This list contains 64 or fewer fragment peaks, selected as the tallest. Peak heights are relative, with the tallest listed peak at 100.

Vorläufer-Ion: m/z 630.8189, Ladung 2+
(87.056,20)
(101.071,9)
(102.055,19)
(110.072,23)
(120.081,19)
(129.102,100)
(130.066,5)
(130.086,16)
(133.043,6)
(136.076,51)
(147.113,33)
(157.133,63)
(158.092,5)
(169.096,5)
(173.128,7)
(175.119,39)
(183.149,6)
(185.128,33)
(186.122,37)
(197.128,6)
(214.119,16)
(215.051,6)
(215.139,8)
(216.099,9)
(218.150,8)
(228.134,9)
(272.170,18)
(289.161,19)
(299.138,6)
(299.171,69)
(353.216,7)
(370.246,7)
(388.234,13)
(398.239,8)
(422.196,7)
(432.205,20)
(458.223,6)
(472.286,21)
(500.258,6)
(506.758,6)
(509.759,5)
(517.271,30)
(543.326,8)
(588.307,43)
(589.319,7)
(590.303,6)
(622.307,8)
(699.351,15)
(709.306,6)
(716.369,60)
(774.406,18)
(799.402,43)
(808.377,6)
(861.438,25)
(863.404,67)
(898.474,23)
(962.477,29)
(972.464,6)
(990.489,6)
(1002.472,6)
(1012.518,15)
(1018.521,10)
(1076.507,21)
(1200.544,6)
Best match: ALNVM[+15.9949]QAEVNR
Probability correct: 0.90
Modifications: oxidation on M5
Theoretical neutral mass: 1259.6292 Da
Error: -4.7 ppm
Matched intensity: 60%
Cleavages seen: 9 of 10
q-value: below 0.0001
Measured neutral mass: 1259.623 Da
Peak assignments:
m/z 175.12: y1
m/z 289.16: y2
m/z 388.23: y3
m/z 517.27: y4
m/z 588.31: y5
m/z 716.37: y6
m/z 863.40: y7
m/z 432.21: y7^2
m/z 962.48: y8
m/z 1076.51: y9
m/z 185.13: b2
m/z 299.17: b3
m/z 398.24: b4
m/z 972.46: b9
m/z 158.09: y1-NH3
m/z 699.35: y6-NH3
m/z 799.40: y7-CH4SO
m/z 898.47: y8-CH4SO
m/z 1012.52: y9-CH4SO
m/z 157.13: a2
m/z 370.25: a4
m/z 622.31: precursor-NH3^2
m/z 186.12: internal NV-CO
m/z 214.12: internal NV
m/z 228.13: internal LN
m/z 87.06: Imm-N
m/z 101.07: Imm-Q
m/z 102.06: Imm-E

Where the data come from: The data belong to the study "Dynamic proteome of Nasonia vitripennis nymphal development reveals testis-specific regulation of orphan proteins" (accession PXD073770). Derived from Nasonia vitripennis. The protein sample was treated with trypsin for digestion. Instrument of acquisition: Q Exactive HF.